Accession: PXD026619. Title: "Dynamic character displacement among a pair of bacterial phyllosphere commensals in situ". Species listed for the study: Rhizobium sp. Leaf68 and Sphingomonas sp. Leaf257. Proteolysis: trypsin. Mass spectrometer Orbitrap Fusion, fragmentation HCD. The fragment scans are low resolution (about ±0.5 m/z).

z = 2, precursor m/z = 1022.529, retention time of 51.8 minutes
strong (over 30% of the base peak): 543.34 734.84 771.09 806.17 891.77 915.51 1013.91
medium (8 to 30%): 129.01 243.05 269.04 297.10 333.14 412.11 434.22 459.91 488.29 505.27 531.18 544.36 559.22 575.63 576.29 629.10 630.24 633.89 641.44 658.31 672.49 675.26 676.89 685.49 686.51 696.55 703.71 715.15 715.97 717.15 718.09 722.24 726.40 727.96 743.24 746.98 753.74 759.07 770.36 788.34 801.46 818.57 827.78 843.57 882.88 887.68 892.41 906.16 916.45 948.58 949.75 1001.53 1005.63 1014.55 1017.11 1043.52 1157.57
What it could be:
* FDGNAAVLVNKNEEPIGTR | almost certain, 99%
Molecular formula: C88H142N26O30 | Monoisotopic mass: 2043.0385 Da | Matched intensity: 54% | Observed mass: 2043.043 Da
Identified fragments:
* 333.14 = y3
* 434.22 = b4
* 488.29 = b5-NH3
* 505.27 = b5
* 543.34 = y5
* 544.36 = y5 isotope
* 559.22 = b6-NH3
* 576.29 = b6
* 629.10 = y11^2+
* 658.31 = b7-NH3
* 672.49 = y6
* 675.26 = b7
* 685.49 = y12^2+
* 734.84 = y13^2+
* 770.36 = b8-H2O or y14^2+
* 788.34 = b8
* 801.46 = y7
* 806.17 = y15^2+
* 891.77 = y17^2+
* 915.51 = y8
* 916.45 = y8 isotope
* 1001.53 = b10
* 1013.91 = prec-H2O^2+
* 1043.52 = y9
* 1157.57 = y10